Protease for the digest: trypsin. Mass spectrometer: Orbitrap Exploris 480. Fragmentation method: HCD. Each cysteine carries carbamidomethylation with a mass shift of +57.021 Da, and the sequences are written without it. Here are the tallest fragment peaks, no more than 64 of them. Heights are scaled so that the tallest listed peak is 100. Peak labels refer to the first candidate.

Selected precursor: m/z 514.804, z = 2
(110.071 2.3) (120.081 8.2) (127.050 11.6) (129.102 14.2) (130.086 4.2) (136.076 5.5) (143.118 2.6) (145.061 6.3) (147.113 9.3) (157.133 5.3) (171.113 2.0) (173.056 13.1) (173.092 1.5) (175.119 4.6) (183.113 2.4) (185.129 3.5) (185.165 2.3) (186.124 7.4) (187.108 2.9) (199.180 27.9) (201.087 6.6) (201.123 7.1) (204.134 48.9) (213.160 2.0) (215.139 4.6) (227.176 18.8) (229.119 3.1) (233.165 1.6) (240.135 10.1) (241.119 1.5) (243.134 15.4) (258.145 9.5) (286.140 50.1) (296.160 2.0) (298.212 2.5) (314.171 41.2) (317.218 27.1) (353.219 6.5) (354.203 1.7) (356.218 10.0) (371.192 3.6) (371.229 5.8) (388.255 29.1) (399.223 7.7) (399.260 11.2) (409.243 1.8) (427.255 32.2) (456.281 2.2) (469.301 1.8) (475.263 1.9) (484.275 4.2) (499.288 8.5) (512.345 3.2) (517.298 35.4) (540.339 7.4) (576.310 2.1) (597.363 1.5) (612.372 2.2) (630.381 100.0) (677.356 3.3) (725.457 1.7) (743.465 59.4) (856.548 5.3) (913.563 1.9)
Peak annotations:
147.113,y(1)
204.134,y(2)
317.218,y(3)
388.255,y(4)
517.298,y(5)
630.381,y(6)
743.465,y(7)
856.548,y(8)
173.056,b(2)
286.140,b(3)
399.223,b(4)
129.102,y(1)-H2O
130.086,y(1)-NH3
186.124,y(2)-H2O
187.108,y(2)-NH3
371.229,y(4)-NH3
499.288,y(5)-H2O
612.372,y(6)-H2O
725.457,y(7)-H2O
145.061,a(2)
258.145,a(3)
143.118,internal IG-CO
157.133,internal AI-CO
171.113,internal IG
173.092,internal EA-CO
185.129,internal AI
199.180,internal II-CO
201.087,internal EA
201.123,internal DI-CO
215.139,internal LE-CO
227.176,internal II
229.119,internal DI
243.134,internal LE
296.160,internal LEA-H2O
314.171,internal LEA
356.218,internal ILE
371.192,internal EAIG
427.255,internal ILEA
469.301,internal IILE
Call: GDIILEAIGK - confident
PTMs: none
Formula: C46H81N11O15
Intensity explained: 86%
Measured neutral mass: 1027.593 Da
Probable second peptide in the scan: VLVVEDVITTGGSVR (3+, m/z 515.30): y(1) 175.119, b(2) 213.160, y(5) 475.263, b(5) 540.339, y(6) 576.310, y(7) 677.356